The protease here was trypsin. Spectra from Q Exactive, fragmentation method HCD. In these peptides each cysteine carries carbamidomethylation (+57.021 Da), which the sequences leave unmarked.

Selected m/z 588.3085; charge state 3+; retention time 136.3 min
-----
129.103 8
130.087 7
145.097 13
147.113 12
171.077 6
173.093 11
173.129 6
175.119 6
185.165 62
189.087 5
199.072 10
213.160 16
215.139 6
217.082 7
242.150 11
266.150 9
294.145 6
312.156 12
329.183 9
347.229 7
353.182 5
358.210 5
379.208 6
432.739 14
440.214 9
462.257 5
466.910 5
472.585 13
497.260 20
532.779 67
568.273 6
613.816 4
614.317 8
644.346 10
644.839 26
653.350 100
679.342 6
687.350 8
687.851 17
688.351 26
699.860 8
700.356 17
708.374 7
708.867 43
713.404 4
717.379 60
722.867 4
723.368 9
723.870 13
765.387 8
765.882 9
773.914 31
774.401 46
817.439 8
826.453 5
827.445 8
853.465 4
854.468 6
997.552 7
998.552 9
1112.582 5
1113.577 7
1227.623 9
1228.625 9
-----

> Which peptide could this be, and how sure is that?
ESLQQLAEVTREGFR (prob. 0.99)

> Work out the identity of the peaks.
y1+ = 175.119, a2+ = 189.087, b2-H2O+ = 199.072, b2+ = 217.082, int LQ = 242.150, b3-H2O+ = 312.156, int SLQ = 329.183, y3+ = 379.208, y7++ = 432.739, b4-H2O+ = 440.214, y8++ = 497.260, y9++ = 532.779, b5-H2O+ = 568.273, y11-H2O++ = 644.346, y11-NH3++ = 644.839, y11++ = 653.350, y12-H2O++ = 708.374, y12-NH3++ = 708.867, y12++ = 717.379, y14++ = 817.439

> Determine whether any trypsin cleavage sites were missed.
The missed-cleavage count is 1, with no cut after R11.